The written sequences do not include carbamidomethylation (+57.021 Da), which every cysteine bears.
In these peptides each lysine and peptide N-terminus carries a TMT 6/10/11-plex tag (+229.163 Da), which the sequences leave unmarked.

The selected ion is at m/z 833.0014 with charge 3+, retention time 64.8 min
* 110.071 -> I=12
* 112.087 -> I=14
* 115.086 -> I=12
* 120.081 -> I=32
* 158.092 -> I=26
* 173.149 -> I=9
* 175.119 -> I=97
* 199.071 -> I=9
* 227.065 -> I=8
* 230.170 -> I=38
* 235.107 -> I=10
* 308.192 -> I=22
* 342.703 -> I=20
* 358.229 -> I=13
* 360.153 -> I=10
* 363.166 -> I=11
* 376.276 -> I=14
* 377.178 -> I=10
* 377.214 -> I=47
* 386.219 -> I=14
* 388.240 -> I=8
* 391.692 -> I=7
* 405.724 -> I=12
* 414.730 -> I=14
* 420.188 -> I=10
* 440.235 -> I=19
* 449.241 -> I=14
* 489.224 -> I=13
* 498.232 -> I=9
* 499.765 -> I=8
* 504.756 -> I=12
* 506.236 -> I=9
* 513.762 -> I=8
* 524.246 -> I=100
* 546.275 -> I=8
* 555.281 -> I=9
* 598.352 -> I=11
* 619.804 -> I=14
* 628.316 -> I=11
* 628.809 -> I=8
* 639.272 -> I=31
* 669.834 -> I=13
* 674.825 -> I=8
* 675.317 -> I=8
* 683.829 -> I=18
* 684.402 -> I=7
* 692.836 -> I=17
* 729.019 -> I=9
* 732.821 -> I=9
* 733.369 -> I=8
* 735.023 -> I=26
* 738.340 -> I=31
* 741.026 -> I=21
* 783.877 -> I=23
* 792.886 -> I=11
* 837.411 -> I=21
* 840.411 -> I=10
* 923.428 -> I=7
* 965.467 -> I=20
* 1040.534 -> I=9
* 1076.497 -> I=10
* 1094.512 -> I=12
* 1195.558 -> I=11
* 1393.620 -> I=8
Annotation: 175.119 y1 +R; 377.178 y3 +SD; 524.246 y4 +F; 639.272 y5 +D; 738.340 y6 +V; 837.411 y7 +V; 965.467 y8 +Q; 1094.512 y9 +E; 358.229 b1 +Q; 308.192 b3^2 +TR; 391.692 b4^2 +S[Phospho]; 158.092 y1-NH3; 360.153 y3-NH3; 506.236 y4-H2O; 1076.497 y9-H2O; 598.352 b3-NH3; 684.402 b4-H3PO4; 342.703 b4-H3PO4^2; 386.219 b5-H3PO4^2; 414.730 b6-H3PO4^2; 498.232 b7-H3PO4^2; 235.107 int(FS); 112.087 imm. R-NH3; 120.081 imm. F; 230.170 intact tag
Candidate peptides:
- QTRS[Phospho]SGS[Phospho]ET[Phospho]EQVVDFSDR: 0.75
- QTRS[Phospho]S[Phospho]GS[Phospho]ETEQVVDFSDR: 0.15
Positional isomers that this scan does not fully resolve.
Source protein: Histone acetyltransferase KAT7 (KAT7, O95251); Neutral mass: 2495.982 Da

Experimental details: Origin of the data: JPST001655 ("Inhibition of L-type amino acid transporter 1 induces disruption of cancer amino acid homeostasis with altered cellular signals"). Taxon: Homo sapiens. Phosphoproteomics of three human biliary tract cancer cell lines treated briefly with the LAT1 inhibitor JPH203 versus untreated controls. Cells were treated for 15 or 30 minutes to find immediate phosphorylation signaling changes. Proteins were subjected to digestion with trypsin. Mass spectrometer: Q Exactive.